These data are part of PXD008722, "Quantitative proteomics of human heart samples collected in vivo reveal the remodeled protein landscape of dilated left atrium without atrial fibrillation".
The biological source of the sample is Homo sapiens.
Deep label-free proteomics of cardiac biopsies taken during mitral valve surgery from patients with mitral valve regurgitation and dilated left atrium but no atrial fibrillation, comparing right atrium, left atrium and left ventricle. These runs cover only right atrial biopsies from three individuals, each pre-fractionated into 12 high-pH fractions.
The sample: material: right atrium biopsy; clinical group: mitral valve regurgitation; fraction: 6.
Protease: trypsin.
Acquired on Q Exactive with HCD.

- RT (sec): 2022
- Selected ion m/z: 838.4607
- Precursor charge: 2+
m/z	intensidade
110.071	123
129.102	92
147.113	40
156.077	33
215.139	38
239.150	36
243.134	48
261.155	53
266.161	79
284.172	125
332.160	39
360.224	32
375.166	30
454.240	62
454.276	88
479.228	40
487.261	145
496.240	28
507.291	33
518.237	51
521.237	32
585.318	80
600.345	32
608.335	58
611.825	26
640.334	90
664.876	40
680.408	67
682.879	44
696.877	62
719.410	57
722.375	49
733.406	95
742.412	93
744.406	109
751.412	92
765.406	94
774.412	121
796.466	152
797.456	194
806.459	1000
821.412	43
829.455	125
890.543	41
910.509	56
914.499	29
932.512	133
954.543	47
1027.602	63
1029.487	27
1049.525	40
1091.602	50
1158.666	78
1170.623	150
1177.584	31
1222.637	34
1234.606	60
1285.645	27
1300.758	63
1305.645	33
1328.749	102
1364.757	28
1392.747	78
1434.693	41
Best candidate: VRM(ox)DLLPLHMGLHK
Reliability: secure
PTMs: oxidation on M3
Calculated monoisotopic mass: 1674.9062 Da
Share of listed intensity explained: 57%
Backbone bonds with an ion: 8 of 13
Organism: Homo sapiens
Precursor neutral mass: 1674.907 Da
Residues the ladder does not order: V1-D4, P7-L8
Peaks accounted for: 147.113 y1 | 284.172 y2 | 454.276 y4 | 585.318 y5 | 722.375 y6 | 932.512 y8 | 518.237 b4 | 744.406 b6 | 954.543 b8 | 1091.602 b9 | 1222.637 b10 | 611.825 b10 2+ | 640.334 b11 2+ | 1392.747 b12 | 696.877 b12 2+ | 765.406 b13 2+ | 129.102 y1-H2O | 266.161 y2-H2O | 239.150 b2-NH3 | 454.240 b4-CH4SO | 680.408 b6-CH4SO | 890.543 b8-CH4SO | 1027.602 b9-CH4SO | 1328.749 b12-CH4SO | 1364.757 a12 | 806.459 prec-CH4SO 2+ | 829.455 prec-H2O 2+ | 110.071 H immonium